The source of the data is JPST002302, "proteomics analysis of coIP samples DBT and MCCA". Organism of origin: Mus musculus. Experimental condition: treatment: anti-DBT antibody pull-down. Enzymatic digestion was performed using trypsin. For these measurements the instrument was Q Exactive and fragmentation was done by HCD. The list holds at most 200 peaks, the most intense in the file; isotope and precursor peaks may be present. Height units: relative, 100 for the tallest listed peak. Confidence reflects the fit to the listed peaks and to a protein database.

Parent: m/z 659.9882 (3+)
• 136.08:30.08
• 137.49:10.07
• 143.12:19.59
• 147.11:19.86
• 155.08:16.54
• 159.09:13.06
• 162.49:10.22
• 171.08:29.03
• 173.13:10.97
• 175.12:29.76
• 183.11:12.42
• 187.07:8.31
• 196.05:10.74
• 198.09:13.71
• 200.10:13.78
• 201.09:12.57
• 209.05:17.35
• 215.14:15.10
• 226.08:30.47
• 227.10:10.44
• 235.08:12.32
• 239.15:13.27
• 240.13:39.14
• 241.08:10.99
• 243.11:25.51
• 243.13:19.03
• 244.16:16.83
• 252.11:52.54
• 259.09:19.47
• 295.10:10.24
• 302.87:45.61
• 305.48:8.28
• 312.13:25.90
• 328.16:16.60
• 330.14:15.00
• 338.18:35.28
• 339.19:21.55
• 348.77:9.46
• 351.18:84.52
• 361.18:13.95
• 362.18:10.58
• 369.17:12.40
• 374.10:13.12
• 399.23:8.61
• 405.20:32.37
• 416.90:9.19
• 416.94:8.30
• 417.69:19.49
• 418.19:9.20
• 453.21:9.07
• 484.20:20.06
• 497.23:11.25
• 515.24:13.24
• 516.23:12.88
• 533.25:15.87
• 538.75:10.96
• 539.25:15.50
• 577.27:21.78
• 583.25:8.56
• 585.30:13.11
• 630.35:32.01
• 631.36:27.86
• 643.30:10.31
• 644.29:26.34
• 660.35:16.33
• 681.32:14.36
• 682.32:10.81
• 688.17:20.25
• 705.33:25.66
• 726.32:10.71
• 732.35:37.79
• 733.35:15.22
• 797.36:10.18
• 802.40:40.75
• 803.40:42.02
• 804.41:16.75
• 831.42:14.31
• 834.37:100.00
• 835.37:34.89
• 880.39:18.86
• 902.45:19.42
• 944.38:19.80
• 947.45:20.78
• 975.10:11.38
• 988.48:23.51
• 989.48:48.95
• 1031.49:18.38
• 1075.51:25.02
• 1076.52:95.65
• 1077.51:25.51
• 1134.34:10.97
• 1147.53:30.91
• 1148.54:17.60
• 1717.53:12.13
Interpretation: NHVPEQELEAVAQQKEE
Estimated probability: 99%
Close rivals: none in contention
Modifications: none
Precursor error: -0.6 ppm
Backbone bonds with an ion: 11 of 16
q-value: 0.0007
Measured neutral mass: 1976.943 Da
What each peak is: 405.20 = y3, 533.25 = y4, 732.35 = y6, 831.42 = y7, 902.45 = y8, 1031.49 = y9, 252.11 = b2, 351.18 = b3, 577.27 = b5, 705.33 = b6, 834.37 = b7, 417.69 = b7^2, 947.45 = b8, 538.75 = b9^2, 1147.53 = b10, 259.09 = y2-H2O, 515.24 = y4-H2O, 516.23 = y4-NH3, 643.30 = y5-H2O, 644.29 = y5-NH3, 235.08 = b2-NH3, 328.16 = int(AQQ), 484.20 = int(PEQE), 726.32 = int(PEQELE), 418.19 = b7^2 isotope, 733.35 = y6 isotope, 835.37 = b7 isotope, 1148.54 = b10 isotope